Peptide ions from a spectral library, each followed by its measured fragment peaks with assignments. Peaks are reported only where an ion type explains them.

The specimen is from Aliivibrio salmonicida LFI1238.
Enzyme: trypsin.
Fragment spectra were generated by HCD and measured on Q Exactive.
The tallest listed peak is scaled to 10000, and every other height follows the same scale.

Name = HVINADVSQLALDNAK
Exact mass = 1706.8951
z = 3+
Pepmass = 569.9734
Mass  int  annotation
129.102  3542  y1-H2O
130.086  1575  y1-NH3
147.113  2311  y1
157.133  1328  internal-LA-CO
185.128  1238  internal-LA
186.087  831  internal-NA
201.123  1148  y2-NH3
209.140  3284  a2
216.098  2634  internal-SQ
218.150  1689  y2
230.077  779  internal-DN
237.134  4324  b2
301.114  905  internal-NAD
315.166  1143  y3-NH3
325.666  967  b6²⁺
332.192  2338  y3
332.208  1111  b3-H2O
343.160  777  internal-LDN
350.218  1426  b3
375.201  651  b7²⁺
409.710  840  b8-H2O²⁺
414.197  1122  internal-INAD
418.716  832  b8²⁺
430.192  906  y4-NH3
447.219  2678  y4
464.261  1663  b4
535.298  2183  b5
560.304  3472  y5
631.340  7114  y6
650.325  10000  b6
744.424  3494  y7
749.393  2080  b7
818.415  1141  b8-H2O
855.458  1212  y8-NH3
946.473  767  b9-H2O
959.518  690  y9
964.483  1216  b9
$$$$
Posterior probability: 0.99

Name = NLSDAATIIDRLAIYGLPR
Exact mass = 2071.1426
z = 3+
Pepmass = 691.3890
Mass  int  annotation
175.119  882  y1
183.113  2339  internal-LS-H2O
187.144  278  internal-TI-CO
200.139  9682  a2
201.123  523  internal-LS
203.066  484  internal-SD
211.108  1041  b2-NH3
215.139  274  internal-TI
228.134  2964  b2
229.118  327  internal-ID
255.145  1630  y2-NH3
256.093  500  internal-SDA-H2O
272.172  987  y2
274.103  752  internal-SDA
298.140  414  b3-NH3
315.166  407  b3
442.277  709  y4
529.827  3554  y9²⁺
605.341  940  y5
643.883  709  y11²⁺
700.424  880  y12²⁺
718.423  578  y6
750.947  1518  y13²⁺
786.466  2193  y14²⁺
789.463  549  y7
821.985  3900  y15²⁺
879.499  2643  y16²⁺
902.550  474  y8
914.009  612  y17-H2O²⁺
923.014  10000  y17²⁺
1156.647  351  y10-NH3
1269.730  481  y11-NH3
$$$$
Posterior probability: 0.99

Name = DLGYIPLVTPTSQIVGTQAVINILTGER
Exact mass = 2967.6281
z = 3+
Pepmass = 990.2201
Mass  int  annotation
211.144  3149  internal-IP
221.092  816  internal-GY
228.134  797  internal-IN
229.118  4175  b2
286.140  10000  b3
310.212  2080  internal-PLV
334.176  1371  internal-LGY
341.219  516  internal-QIV
358.172  496  internal-GTQA
361.183  2944  y3
411.260  2239  internal-PLVT
414.198  1814  internal-PTSQ
421.208  6045  a4
449.203  9668  b4
462.231  4329  y4
499.288  600  y9-NH3²⁺
527.283  1880  internal-PTSQI
534.293  1810  a5
562.287  3127  b5
575.315  3184  y5
626.351  1311  internal-PTSQIV
688.398  1202  y6
727.398  1125  y14-NH3²⁺
802.442  4727  y7
871.494  1018  b8
915.526  5674  y8
972.539  595  b9
1014.595  4492  y9
1085.633  4602  y10
1195.678  967  y11-H2O
1204.184  604  y23²⁺
1213.690  1853  y11
1314.740  1477  y12
1353.750  804  y13-H2O
1354.748  1138  y13-H2O M+1
1371.760  6338  y13
1452.817  730  y14-H2O
1470.828  3413  y14
1583.913  1031  y15
1997.106  1613  y19
$$$$
Posterior probability: 0.99

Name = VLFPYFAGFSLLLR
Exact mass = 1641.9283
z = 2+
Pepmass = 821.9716
Mass  int  annotation
120.081  8071  imm. F
129.066  235  internal-AG
136.076  3230  imm. Y
175.119  2322  y1
185.165  7734  a2
201.123  343  internal-SL
213.160  10000  b2
217.133  1450  internal-FP-CO
233.128  7510  internal-PY-CO
245.128  1247  internal-FP
261.123  6753  internal-PY
283.144  869  internal-YF-CO
288.203  649  y2
311.140  341  internal-YF
360.229  330  b3
401.286  281  y3
408.191  3911  internal-FPY
479.228  1069  internal-PYFA
536.251  271  internal-PYFAG
555.259  248  internal-FPYF
601.401  1619  y5
642.361  1246  y11²⁺
715.897  645  y12²⁺
716.398  651  y12²⁺ M+1
748.469  1014  y6
805.492  6069  y7
876.529  7227  y8
1023.598  6841  y9
1186.661  3652  y10
1283.713  8784  y11
1430.788  612  y12
1431.791  956  y12 M+1
$$$$
Posterior probability: 0.99